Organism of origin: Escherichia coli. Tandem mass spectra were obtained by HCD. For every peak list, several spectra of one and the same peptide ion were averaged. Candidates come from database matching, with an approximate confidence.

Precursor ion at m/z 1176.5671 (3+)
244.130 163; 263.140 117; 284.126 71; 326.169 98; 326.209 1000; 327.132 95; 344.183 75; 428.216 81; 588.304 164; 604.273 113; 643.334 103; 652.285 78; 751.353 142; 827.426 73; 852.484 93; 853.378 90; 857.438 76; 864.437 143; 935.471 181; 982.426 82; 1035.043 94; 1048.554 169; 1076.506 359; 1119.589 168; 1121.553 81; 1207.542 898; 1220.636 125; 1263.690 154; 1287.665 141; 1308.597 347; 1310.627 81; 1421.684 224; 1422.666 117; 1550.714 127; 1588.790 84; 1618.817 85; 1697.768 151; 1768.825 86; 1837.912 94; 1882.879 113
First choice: WQHEAVIALATPDNVNAFELTPQEAEEWYR (confident)
Modifications: none; Elemental formula: C160H231N41O50; Theoretical neutral mass: 3526.6793 Da; Explained intensity: 54%; Cleavages seen: 16 of 29; Order taken from the database: W1-A5, P12-V15, P22-Q23, A25-R30
Explained peaks: 326.169 -> int. ELT-18, 327.132 -> int. PDN, 344.183 -> int. ELT, 604.273 -> y9^2+, 652.285 -> b5, 751.353 -> b6, 853.378 -> y6, 864.437 -> b7, 935.471 -> b8, 982.426 -> y7, 1048.554 -> b9, 1119.589 -> b10, 1207.542 -> y9, 1220.636 -> b11, 1308.597 -> y10, 1421.684 -> y11, 1422.666 -> y11 iso1, 1550.714 -> y12, 1697.768 -> y13, 1768.825 -> y14, 1882.879 -> y15